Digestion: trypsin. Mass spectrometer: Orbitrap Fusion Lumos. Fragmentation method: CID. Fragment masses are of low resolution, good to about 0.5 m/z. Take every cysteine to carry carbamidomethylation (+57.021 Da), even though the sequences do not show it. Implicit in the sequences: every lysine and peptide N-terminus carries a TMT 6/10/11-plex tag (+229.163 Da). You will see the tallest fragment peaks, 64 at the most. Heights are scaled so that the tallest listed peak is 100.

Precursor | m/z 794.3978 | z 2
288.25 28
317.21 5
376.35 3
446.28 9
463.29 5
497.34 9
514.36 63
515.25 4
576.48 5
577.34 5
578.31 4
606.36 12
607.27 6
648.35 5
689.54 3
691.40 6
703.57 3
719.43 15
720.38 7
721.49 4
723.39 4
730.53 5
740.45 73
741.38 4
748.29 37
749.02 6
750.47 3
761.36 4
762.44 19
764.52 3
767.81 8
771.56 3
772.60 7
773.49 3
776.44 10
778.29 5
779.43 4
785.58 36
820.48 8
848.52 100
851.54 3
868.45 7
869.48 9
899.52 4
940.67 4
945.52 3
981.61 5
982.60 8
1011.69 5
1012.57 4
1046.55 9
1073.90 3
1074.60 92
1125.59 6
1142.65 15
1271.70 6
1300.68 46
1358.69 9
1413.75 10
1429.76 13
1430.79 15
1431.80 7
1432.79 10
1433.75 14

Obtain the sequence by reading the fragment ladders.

From precursor m/z 794.3978 and charge 2+, the neutral mass comes to 1586.781 Da.

For the y series, read from the C-terminus and start from water plus a proton (19.018):
y2 288.25: +269.23 = perhaps L/I + R (order unknown)
y4 514.36: +226.11 = perhaps E + P, or L/I + L/I (order unknown)
y6 740.45: +226.09 = perhaps E + P, or L/I + L/I (order unknown)
y7 869.48: +129.03 = E
y8 982.60: +113.12 = L/I
y9 1142.65: +160.05 = C(+57.02)
y10 1271.70: +129.05 = E
Last y ion to MH+: 316.09 = S with the terminal +229.16

Start at 1.007 (a proton) and follow the b series from the N-terminus:
b1 317.21: +316.20 = S with the terminal +229.16
b2 446.28: +129.07 = E
b3 606.36: +160.08 = C(+57.02)
b4 719.43: +113.07 = L/I
b5 848.52: +129.09 = E
b6 945.52: +97.00 = P
b7 1074.60: +129.08 = E
b9 1300.68: +226.08 = perhaps E + P, or L/I + L/I (order unknown)
b10 1413.75: +113.07 = L/I
Delta (MH+ - H2O - last b): 156.03 = R

These steps get as far as SECLEPE[226.08 Da]LR, leaving the gaps open. Read L as L or I.

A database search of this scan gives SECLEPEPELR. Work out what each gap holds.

PE weighs 226.095, for the gap of 226.08.
Total: 1586.781 Da calculated, 1586.781 Da from the precursor.

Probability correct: 99%
Interpreted peaks: {"b(5)": 848.52, "b(7)": 1074.60, "y(6)": 740.45, "y(4)": 514.36, "b(9)": 1300.68, "parent-H2O^2+": 785.58, "y(2)": 288.25, "b(4)": 719.43, "y(9)": 1142.65, "b(3)": 606.36, "b(10)": 1413.75, "b(2)": 446.28, "y(7)": 869.48, "a(7)": 1046.55, "y(4)-NH3": 497.34, "a(5)": 820.48, "y(8)": 982.60, "b(4) 13C": 720.38, "y(9)-NH3": 1125.59, "y(10)": 1271.70, "a(4)": 691.40, "b(1)": 317.21, "y(6)-NH3": 723.39, "y(4) 13C": 515.25, "y(6) 13C": 741.38, "b(6)": 945.52, "y(7)-H2O": 851.54}